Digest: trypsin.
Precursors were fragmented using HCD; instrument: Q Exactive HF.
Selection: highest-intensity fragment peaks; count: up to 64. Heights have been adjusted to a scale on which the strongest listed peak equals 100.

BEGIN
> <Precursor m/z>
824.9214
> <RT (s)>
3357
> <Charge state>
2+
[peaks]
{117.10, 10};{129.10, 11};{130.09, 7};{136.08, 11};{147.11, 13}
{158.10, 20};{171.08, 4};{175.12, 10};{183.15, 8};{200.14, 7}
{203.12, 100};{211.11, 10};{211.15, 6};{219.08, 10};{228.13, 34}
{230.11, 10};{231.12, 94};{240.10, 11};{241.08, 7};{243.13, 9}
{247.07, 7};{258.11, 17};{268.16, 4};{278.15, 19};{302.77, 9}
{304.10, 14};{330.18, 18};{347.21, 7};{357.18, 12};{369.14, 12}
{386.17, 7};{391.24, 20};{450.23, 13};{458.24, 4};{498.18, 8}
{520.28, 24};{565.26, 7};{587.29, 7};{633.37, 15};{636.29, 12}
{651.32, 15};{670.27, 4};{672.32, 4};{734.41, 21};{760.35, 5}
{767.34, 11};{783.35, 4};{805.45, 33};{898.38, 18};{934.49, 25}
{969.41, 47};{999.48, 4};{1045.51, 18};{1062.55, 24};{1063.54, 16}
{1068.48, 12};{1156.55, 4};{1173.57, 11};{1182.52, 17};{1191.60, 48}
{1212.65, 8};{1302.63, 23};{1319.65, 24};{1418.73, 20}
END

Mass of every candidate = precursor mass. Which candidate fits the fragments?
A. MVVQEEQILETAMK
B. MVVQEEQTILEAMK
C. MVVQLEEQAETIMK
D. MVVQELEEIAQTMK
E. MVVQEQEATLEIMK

Option E: MVVQEQEATLEIMK.

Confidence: firm, 99%
Fragment annotation:
- y1, 147.11
- y2, 278.15
- y3, 391.24
- y4, 520.28
- y5, 633.37
- y6, 734.41
- y7, 805.45
- y8, 934.49
- y9, 1062.55
- y10, 1191.60
- y11, 1319.65
- y12, 1418.73
- b2, 231.12
- b3, 330.18
- b4, 458.24
- b5, 587.29
- y1-18, 129.10
- y1-17, 130.09
- y10-18, 1173.57
- y11-17, 1302.63
- y11-18^2, 651.32
- a2, 203.12
- VQ-28 internal, 200.14
- VQ internal, 228.13
- QE-28 internal, 230.11
- QE-18 internal, 240.10
- LE internal, 243.13
- QE internal, 258.11
- VQE internal, 357.18
- QEQ internal, 386.17